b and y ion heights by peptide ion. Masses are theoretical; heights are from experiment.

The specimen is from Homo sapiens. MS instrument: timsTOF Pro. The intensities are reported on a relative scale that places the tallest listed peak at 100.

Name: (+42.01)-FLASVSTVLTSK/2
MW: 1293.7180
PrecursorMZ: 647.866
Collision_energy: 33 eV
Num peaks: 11
303.170 59 b2
374.207 60 b3
448.277 52 y4
461.239 53 b4
547.345 100 y5
648.393 35 y6
735.425 38 y7
834.493 63 y8
921.525 41 y9
992.562 48 y10
1105.646 79 y11

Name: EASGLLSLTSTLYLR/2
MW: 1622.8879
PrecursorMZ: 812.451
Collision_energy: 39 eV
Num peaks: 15
345.140 87 b4
451.266 44 y3
458.225 92 b5
571.309 100 b6
658.341 59 b7
665.398 58 y5
752.430 49 y6
771.425 64 b8
853.478 75 y7
872.472 33 b9
966.562 99 y8
1053.594 90 y9
1166.678 57 y10
1279.762 50 y11
1336.783 39 y12

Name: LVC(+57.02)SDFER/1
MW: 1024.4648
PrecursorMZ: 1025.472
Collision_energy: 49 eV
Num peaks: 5
213.160 65 b2
451.230 100 y3
653.289 73 y5
813.320 86 y6
912.388 56 y7

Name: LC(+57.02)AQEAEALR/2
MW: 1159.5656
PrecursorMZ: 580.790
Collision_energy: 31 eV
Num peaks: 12
274.122 63 b2
288.203 26 y2
345.159 33 b3
359.240 50 y3
488.283 42 y4
559.320 41 y5
602.260 22 b5
688.362 33 y6
816.421 100 y7
873.377 20 b8
887.458 79 y8
1047.489 30 y9

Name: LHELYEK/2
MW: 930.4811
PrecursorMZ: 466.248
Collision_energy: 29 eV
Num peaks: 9
251.150 100 b2
276.155 34 y2
380.193 59 b3
439.219 38 y3
493.277 50 b4
552.303 32 y4
656.340 48 b5
681.345 49 y5
818.404 31 y6

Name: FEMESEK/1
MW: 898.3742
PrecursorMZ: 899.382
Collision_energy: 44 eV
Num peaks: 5
277.118 63 b2
363.187 90 y3
623.271 80 y5
624.233 62 b5
753.276 100 b6

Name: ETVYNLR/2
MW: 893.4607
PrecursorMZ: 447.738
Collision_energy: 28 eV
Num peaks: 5
288.203 45 y2
402.246 57 y3
565.309 80 y4
664.378 100 y5
765.425 41 y6

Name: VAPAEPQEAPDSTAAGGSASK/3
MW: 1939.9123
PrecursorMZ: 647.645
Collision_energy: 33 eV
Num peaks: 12
468.245 100 b5
506.257 87 y6
524.749 77 y12^2
577.294 45 y7
648.331 94 y8
693.357 8 b7
737.344 78 y16^2
749.379 42 y9
822.399 41 b8
885.911 43 y19^2
951.438 31 y11
1048.491 66 y12

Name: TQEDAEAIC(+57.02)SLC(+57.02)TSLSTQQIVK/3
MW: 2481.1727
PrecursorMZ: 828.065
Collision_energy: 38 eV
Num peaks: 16
487.324 79 y4
502.293 39 y9^2
545.220 54 b5
552.817 54 y10^2
615.382 30 y5
674.263 39 b6
716.430 100 y6
745.300 6 b7
803.462 82 y7
858.384 70 b8
916.546 38 y8
1003.578 84 y9
1018.415 39 b9
1104.626 41 y10
1105.447 23 b10
1264.657 35 y11

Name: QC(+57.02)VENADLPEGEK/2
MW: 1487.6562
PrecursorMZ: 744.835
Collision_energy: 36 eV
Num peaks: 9
517.208 57 b4
559.272 64 y5
672.356 68 y6
702.288 100 b6
787.383 52 y7
858.420 58 y8
972.463 62 y9
1101.506 72 y10
1200.574 60 y11

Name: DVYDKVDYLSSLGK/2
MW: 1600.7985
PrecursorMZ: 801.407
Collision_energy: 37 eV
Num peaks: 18
317.218 56 y3
378.166 46 b3
404.250 100 y4
491.282 53 y5
493.193 44 b4
604.366 58 y6
720.356 84 b6
767.430 49 y7
835.383 44 b7
882.457 66 y8
981.525 45 y9
998.447 22 b8
1109.620 68 y10
1111.531 48 b9
1224.647 22 y11
1285.595 44 b11
1387.710 33 y12
1398.679 45 b12

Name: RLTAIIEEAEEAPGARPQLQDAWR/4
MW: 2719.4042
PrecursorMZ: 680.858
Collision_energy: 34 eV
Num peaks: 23
432.235 14 y3
442.277 32 b4
463.769 49 b8^2
499.287 4 b9^2
555.361 100 b5
628.330 51 b11^2
649.342 33 y11^2
668.445 53 b6
697.868 42 y12^2
733.387 72 y13^2
788.405 33 y6
797.488 30 b7
797.908 43 y14^2
862.429 91 y15^2
897.948 41 y16^2
926.531 25 b8
962.469 32 y17^2
997.568 8 b9
1013.516 22 y8
1026.990 16 y18^2
1126.610 12 b10
1255.653 14 b11
1326.690 36 b12